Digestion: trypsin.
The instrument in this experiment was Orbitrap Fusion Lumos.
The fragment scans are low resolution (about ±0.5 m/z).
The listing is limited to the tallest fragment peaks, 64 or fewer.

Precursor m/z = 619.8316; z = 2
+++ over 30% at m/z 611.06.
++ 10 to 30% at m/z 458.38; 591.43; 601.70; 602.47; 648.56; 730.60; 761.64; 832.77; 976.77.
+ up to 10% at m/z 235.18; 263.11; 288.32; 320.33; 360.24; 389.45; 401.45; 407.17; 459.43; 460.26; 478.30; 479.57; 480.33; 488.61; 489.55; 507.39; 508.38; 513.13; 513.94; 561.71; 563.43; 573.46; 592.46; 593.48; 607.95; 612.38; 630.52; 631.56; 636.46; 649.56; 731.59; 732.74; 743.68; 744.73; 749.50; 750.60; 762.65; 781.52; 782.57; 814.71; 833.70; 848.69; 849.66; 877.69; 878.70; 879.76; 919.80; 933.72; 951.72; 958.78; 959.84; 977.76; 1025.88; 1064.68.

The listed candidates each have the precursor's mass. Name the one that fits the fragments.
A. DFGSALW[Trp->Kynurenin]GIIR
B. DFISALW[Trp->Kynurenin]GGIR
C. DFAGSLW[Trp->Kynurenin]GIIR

Candidate A, DFGSALW[Trp->Kynurenin]GIIR. Match counts for b and y ions: 18 for A, 7 for B and 14 for C.

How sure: highly likely
Marked peaks:
288.32: y2
401.45: y3
458.38: y4
648.56: y5
761.64: y6
832.77: y7
976.77: y9
320.33: b3
478.30: b5
591.43: b6
781.52: b7
951.72: b9
1064.68: b10
630.52: y5-H2O
958.78: y9-H2O
573.46: b6-H2O
235.18: a2
563.43: a6
611.06: precursor-H2O 2+
459.43: y4 isotope
592.46: b6 isotope
649.56: y5 isotope
762.65: y6 isotope
782.57: b7 isotope
833.70: y7 isotope
959.84: y9-H2O isotope
977.76: y9 isotope